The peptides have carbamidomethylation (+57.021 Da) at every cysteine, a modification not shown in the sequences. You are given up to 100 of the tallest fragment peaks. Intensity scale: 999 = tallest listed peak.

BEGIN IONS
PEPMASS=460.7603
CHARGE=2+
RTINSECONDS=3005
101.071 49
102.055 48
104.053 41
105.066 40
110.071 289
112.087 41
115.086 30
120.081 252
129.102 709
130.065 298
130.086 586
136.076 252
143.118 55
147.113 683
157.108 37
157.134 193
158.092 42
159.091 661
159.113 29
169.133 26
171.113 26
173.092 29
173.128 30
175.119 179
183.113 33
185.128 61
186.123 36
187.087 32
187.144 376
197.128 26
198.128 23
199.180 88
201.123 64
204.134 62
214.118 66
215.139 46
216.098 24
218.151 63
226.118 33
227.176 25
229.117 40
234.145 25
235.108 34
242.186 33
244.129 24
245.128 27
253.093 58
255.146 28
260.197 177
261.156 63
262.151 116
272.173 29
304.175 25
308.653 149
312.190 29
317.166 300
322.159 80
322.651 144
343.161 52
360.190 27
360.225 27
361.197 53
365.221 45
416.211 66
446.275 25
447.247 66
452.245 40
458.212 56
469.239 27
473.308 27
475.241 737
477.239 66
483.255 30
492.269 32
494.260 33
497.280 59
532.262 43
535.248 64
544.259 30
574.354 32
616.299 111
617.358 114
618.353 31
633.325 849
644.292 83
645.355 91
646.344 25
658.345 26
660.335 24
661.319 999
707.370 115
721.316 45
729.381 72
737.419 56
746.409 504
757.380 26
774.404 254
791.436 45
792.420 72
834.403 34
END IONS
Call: RFGNWLK (very strong)
Formula: C44H65N13O9; Calculated mass: 919.5028 Da; Precursor mass error: +3.5 ppm; Explained intensity: 58%; Cleavages seen: 5 of 6; Source protein: Isoleucine--tRNA ligase, cytoplasmic (IARS1, P41252); Position in protein: 444-450; Neutral mass: 919.506 Da
Marked peaks:
b5: 661.319
a5: 633.325
b4: 475.241
y1-H2O: 129.102
y1: 147.113
imm(W): 159.091
y1-NH3: 130.086
a6: 746.409
b6: 774.404
imm(F): 120.081
y2: 260.197
b5-NH3++: 322.651
b5-NH3: 644.292
b5-H2O++: 322.159
a4: 447.247
b4-NH3: 458.212
b3: 361.197
imm(R-NH3): 112.087
b4-H2O++: 229.117
prec-NH3++: 452.245
y2-H2O: 242.186
b6-NH3: 757.380
y3: 446.275
b2: 304.175

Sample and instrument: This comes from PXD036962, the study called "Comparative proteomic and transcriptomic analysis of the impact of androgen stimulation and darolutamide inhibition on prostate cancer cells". Species: Homo sapiens. Androgen-sensitive VCaP prostate cancer cells were stimulated with the synthetic androgen R1881 and treated with the AR antagonist darolutamide, and profiled by label-free proteomics at two time points. The study compares protein responses with transcript responses to androgen stimulation and AR inhibition. The sample: strain: VCaP; material: prostate cancer cell line. The proteins were cleaved with trypsin. The measurements used Q Exactive Plus as the mass spectrometer and HCD for fragmentation.